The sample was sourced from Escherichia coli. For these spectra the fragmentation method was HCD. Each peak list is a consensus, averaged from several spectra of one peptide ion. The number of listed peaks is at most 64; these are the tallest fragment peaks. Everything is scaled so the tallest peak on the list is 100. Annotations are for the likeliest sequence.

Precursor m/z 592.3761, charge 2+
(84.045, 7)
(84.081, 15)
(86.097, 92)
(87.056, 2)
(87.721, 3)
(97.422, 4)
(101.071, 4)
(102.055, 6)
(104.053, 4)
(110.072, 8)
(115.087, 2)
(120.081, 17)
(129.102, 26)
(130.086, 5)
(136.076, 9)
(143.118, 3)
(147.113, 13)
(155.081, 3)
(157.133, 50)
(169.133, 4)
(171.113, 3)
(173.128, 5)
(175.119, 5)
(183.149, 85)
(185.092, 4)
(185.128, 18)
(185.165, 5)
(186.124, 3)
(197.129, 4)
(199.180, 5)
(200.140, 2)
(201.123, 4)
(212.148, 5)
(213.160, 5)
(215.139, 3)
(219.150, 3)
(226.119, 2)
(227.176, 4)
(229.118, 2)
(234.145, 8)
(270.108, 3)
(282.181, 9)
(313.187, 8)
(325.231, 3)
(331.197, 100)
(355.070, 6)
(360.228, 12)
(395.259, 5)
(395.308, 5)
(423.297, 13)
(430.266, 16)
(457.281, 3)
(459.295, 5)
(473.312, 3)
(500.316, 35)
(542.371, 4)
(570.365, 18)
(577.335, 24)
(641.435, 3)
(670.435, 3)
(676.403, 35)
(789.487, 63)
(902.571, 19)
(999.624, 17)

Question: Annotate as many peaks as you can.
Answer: {"147.113": "y1+", "234.145": "y2+", "331.197": "y3+", "430.266": "y4+", "577.335": "y5+", "676.403": "y6+", "789.487": "y7+", "902.571": "y8+", "999.624": "y9+", "500.316": "y9++", "185.128": "b2+", "282.181": "b3+", "129.102": "y1-H2O+", "130.086": "y1-NH3+", "313.187": "y3-H2O+", "157.133": "a2+", "169.133": "int(VP-CO)", "185.092": "int(PS)", "185.165": "int(LV-CO)", "197.129": "int(VP)", "199.180": "int(LL-CO)", "213.160": "int(LV)", "227.176": "int(LL)", "360.228": "int(LVF)", "423.297": "int(PLLV)", "459.295": "int(LVFV)", "473.312": "int(LLVF)", "570.365": "int(PLLVF)", "84.081": "imm(K-NH3)", "86.097": "imm(L/I)", "120.081": "imm(F)"}

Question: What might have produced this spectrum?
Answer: ALPLLVFVPSK
Confidence: 99%